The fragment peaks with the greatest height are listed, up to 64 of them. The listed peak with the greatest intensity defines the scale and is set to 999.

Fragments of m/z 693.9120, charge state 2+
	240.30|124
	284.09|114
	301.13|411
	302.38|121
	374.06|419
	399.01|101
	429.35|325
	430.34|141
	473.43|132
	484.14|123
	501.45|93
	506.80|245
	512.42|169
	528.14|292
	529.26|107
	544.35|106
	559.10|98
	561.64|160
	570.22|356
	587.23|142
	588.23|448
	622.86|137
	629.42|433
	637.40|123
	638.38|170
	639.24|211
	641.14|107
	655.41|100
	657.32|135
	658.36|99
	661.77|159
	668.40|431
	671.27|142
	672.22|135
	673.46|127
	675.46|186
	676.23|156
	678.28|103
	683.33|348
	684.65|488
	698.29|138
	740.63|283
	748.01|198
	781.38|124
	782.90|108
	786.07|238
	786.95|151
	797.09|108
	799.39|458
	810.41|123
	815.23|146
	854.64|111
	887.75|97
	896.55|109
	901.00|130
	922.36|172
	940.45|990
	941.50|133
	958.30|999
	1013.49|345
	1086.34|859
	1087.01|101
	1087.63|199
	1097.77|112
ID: M[Oxidation]LITILGTVKPNA [high]
Modified residues: oxidation on M1; Theoretical neutral mass: 1385.7952 Da; Explained intensity: 53%; Bond coverage: 6 of 12; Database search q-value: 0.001; Species: Homo sapiens; Measured neutral mass: 1385.809 Da; Peptide ends: one end was not made by the enzyme
Fragment annotation: 284.09 (y3-NH3) | 301.13 (y3) | 374.06 (b3) | 429.35 (y4) | 528.14 (y5) | 529.26 (y5 13C) | 570.22 (b5-H2O) | 588.23 (b5) | 629.42 (y6) | 683.33 (b6-H2O) | 684.65 (p-H2O^2) | 781.38 (y8-H2O) | 799.39 (y8) | 940.45 (b9-H2O) | 941.50 (b9-H2O 13C) | 958.30 (b9) | 1013.49 (y10) | 1086.34 (b10)

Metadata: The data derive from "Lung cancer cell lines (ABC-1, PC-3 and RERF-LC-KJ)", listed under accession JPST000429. The sample comes from Homo sapiens. Experimental condition: strain: ABC-1; material: cells; health: lung adenocarcinoma. Protease: trypsin. Fragment spectra were generated by CID and measured on LTQ Orbitrap. Fragment m/z values are accurate only to about 0.5.